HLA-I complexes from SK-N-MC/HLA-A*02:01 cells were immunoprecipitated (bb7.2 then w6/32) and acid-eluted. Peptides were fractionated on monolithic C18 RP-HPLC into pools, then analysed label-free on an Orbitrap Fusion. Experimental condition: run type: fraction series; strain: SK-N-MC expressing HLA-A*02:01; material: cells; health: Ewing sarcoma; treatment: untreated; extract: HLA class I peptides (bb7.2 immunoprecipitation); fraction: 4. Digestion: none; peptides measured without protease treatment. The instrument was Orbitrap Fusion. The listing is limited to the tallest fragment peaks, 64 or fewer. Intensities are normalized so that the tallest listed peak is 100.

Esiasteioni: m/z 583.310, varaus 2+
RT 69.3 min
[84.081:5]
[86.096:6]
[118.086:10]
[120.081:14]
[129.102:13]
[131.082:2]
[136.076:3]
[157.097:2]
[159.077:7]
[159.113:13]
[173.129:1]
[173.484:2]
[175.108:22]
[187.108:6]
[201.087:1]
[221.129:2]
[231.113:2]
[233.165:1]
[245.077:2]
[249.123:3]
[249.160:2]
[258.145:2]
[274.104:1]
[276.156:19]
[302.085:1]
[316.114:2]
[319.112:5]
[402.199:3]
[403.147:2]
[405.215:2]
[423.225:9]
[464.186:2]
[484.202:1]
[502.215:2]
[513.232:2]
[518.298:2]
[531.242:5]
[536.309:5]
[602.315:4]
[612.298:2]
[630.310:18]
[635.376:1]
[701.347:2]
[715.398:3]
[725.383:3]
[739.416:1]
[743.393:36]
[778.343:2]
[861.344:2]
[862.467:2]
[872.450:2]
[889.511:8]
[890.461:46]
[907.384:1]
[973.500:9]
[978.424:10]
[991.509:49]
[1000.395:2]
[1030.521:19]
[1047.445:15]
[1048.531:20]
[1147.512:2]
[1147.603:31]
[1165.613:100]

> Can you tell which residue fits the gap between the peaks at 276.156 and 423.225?
The gap equals 147.069 and corresponds to phenylalanine (F), which has a residue mass of 147.068.

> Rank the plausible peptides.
{"KSADEVLFTGV": "confident, 99%"}

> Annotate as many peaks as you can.
84.081 immonium K-NH3, 86.096 immonium L/I, 118.086 y1+, 120.081 immonium F, 131.082 int. SA-CO, 157.097 y2-H2O+, 159.077 int. SA, 175.108 y2+, 221.129 int. FT-CO, 231.113 int. FT-H2O, 245.077 int. DE, 249.123 int. FT, 258.145 y3-H2O+, 274.104 int. SAD, 276.156 y3+, 316.114 int. ADE, 402.199 b4+, 403.147 int. SADE, 405.215 y4-H2O+, 423.225 y4+, 513.232 b5-H2O+, 518.298 y5-H2O+, 531.242 b5+, 536.309 y5+, 602.315 a6+, 612.298 b6-H2O+, 630.310 b6+, 635.376 y6+, 715.398 a7+, 725.383 b7-H2O+, 743.393 b7+, 862.467 a8+, 872.450 b8-H2O+, 890.461 b8+, 973.500 b9-H2O+, 991.509 b9+, 1030.521 b10-H2O+, 1048.531 b10+, 1165.613 precursor+